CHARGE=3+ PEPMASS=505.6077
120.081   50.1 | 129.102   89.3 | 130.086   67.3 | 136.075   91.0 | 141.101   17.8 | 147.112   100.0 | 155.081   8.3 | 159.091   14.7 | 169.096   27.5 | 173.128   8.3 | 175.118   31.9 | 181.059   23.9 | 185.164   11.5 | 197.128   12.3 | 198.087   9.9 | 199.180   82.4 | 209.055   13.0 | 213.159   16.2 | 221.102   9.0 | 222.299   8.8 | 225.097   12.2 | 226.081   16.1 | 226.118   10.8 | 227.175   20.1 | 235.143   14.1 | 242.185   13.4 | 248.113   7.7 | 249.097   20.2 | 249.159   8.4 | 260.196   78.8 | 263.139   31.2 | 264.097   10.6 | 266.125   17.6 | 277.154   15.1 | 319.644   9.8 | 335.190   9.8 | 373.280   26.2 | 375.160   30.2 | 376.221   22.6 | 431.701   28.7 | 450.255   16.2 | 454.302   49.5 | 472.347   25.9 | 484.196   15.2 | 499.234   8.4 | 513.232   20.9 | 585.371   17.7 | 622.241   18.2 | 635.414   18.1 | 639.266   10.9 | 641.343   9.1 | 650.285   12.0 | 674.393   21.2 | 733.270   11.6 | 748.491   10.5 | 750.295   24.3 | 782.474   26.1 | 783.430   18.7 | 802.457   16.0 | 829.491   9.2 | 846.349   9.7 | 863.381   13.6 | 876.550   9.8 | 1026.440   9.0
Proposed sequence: QNMQHQLYVILK
Posterior probability: 0.99
Also possible: -
Modifications: none | Mass error: -4.1 ppm | Matched intensity: 65% | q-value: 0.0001 | Protein match: Centrosomal protein of 55 kDa (Cep55, Q8BT07) | Location: 370-381 | Precursor neutral mass: 1513.801 Da | Residues whose order the peaks leave open: Q1-H5
Peak labels: y1 at 147.112, y2 at 260.196, y3 at 373.280, y4 at 472.347, y5 at 635.414, y6 at 748.491, y7 at 876.550, b5 at 639.266, y1-H2O at 129.102, y1-NH3 at 130.086, y2-H2O at 242.185, b2-H2O at 225.097, b2-NH3 at 226.081, b4-H2O at 484.196, b5-NH3 at 622.241, b6-NH3 at 750.295, b6-H2O++ at 375.160, b7-NH3 at 863.381, b7-H2O++ at 431.701, b8-NH3 at 1026.440, b8-H2O++ at 513.232, internal-VI-CO at 185.164, internal-IL-CO at 199.180, internal-VI at 213.159, internal-IL at 227.175, internal-YV-CO at 235.143, internal-LY-CO at 249.159, internal-YV at 263.139, internal-QH at 266.125, internal-LY at 277.154, internal-LYV at 376.221, imm(Y) at 136.075

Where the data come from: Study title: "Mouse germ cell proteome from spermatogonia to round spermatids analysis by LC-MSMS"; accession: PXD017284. The biological material was derived from Mus musculus. Conditions of this sample: material: male germ cells; fraction: fraction 5. The digestion used trypsin. Acquisition: HCD on Q Exactive HF.